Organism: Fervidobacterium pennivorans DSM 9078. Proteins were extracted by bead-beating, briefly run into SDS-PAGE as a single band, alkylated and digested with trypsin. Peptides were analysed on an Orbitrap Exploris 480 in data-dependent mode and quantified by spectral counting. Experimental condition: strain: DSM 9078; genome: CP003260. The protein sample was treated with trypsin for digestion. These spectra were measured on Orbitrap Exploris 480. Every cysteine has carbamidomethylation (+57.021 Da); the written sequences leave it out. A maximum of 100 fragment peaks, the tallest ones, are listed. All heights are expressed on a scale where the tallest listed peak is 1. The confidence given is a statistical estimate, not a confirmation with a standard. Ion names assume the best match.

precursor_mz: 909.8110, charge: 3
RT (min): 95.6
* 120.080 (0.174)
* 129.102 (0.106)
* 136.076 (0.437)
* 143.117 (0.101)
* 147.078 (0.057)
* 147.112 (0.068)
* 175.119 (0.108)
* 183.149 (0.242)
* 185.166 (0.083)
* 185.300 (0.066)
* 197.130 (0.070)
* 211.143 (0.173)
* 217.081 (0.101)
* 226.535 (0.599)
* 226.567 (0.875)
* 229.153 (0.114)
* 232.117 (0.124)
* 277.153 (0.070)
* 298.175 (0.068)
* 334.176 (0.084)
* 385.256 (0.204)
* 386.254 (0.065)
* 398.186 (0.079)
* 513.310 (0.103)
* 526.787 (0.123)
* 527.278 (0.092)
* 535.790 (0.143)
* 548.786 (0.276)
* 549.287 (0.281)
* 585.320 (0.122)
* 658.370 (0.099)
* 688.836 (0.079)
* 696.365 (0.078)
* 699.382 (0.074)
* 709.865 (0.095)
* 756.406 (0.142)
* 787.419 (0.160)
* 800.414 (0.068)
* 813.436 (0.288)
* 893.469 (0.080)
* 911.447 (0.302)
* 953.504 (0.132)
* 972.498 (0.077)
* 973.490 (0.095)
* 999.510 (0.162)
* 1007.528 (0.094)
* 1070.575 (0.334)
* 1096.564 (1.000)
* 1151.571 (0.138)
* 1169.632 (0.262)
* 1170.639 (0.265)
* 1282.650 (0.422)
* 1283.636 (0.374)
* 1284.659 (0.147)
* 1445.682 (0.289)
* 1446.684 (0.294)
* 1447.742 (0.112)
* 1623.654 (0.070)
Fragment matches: 136.076 is imm(Y), 175.119 is y1, 183.149 is int. PI-CO, 211.143 is int. PI, 217.081 is b2, 277.153 is int. LY, 334.176 is int. LYG, 385.256 is y3, 513.310 is y5, 526.787 is b10-H2O++, 527.278 is b5-H2O, 535.790 is b10++, 548.786 is y10++, 549.287 is y10++ M+1, 585.320 is b11++, 658.370 is b6, 699.382 is y6, 756.406 is y7, 787.419 is b7, 813.436 is y8, 953.504 is b9-H2O, 999.510 is y9, 1070.575 is b10, 1096.564 is y10, 1169.632 is b11, 1170.639 is b11 M+1, 1282.650 is y12, 1445.682 is y13, 1446.684 is y13 M+1
Shortlist:
#1 SELSKIEPSVVLYGEPWGGWGAPIR: confident
Calculated mass: 2726.4068 Da
Bond coverage: 15 of 24
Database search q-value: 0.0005
Protein match: pullulanase (Ferpe_1793, H9UEA3)
Taxon: Fervidobacterium pennivorans
Observed mass: 2726.411 Da